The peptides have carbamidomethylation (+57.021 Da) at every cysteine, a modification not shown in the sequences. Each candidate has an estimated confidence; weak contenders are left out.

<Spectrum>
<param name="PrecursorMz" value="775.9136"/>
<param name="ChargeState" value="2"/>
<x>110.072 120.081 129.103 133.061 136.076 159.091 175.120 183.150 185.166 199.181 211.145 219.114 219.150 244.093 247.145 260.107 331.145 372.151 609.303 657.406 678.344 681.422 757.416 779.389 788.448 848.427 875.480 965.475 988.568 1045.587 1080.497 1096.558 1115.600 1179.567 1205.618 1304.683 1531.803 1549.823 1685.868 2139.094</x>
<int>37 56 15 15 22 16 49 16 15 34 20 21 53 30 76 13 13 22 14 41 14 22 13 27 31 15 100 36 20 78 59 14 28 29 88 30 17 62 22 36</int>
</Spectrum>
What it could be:
1) VFVCGLSMGGALALR: 0.99
Formula: C68H115N19O18S2
Calculated mass: 1549.8109 Da
Intensity explained: 49%
Bonds covered: 8 of 14
Organism: Streptomyces rimosus
Neutral mass: 1549.813 Da
Residues the ladder does not order: V1-F2, G9-L14
Fragment matches: immonium F = 120.081; y1 = 175.120; a2 = 219.150; b2 = 247.145; int. VC = 260.107; int. CGL = 331.145; y7 = 657.406; y8 = 788.448; y9 = 875.480; y10 = 988.568; y11 = 1045.587; y12 = 1205.618; y13 = 1304.683

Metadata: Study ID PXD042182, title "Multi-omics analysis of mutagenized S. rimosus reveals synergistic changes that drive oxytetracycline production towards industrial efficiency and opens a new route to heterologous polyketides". The sample comes from Streptomyces rimosus subsp. rimosus. The sample: material: cells. Proteolysis: trypsin. The instrument used was Q Exactive HF. Charge deconvolution was applied to those fragments whose charge was readable.